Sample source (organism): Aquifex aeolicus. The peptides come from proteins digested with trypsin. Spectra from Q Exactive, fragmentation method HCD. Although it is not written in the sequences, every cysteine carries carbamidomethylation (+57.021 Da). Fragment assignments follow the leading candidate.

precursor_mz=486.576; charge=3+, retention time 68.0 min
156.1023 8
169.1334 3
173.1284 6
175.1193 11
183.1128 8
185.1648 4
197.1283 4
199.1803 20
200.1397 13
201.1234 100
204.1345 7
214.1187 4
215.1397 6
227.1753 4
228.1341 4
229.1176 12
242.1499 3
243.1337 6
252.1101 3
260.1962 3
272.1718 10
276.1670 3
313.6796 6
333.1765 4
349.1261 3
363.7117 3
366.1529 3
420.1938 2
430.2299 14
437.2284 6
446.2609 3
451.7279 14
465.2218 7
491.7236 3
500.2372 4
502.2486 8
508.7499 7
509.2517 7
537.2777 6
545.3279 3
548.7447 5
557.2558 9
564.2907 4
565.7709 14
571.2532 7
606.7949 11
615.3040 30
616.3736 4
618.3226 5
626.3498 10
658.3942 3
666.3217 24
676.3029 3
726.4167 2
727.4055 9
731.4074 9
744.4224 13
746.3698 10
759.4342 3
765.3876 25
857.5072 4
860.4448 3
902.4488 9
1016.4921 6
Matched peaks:
175.1193 → y1 +R
276.1670 → y2 +T
537.2777 → y4 +NF
666.3217 → y5 +E
765.3876 → y6 +V
902.4488 → y7 +H
451.7279 → y7 2+
1016.4921 → y8 +N
508.7499 → y8 2+
565.7709 → y9 2+ +N
615.3040 → y10 2+ +V
229.1176 → b2 +DI
500.2372 → y8-NH3 2+
557.2558 → y9-NH3 2+
606.7949 → y10-NH3 2+
676.3029 → b6-NH3
201.1234 → a2
214.1187 → VN internal
252.1101 → NH internal
366.1529 → NNH internal
465.2218 → VNNH internal
509.2517 → y8 2+ isotope
Candidate peptides:
1) DIVNNHVENFTR, 99%
Mods: none | Chemical formula: C62H96N20O21 | Monoisotopic mass: 1456.7059 Da | Explained intensity: 55% | Precursor neutral mass: 1456.706 Da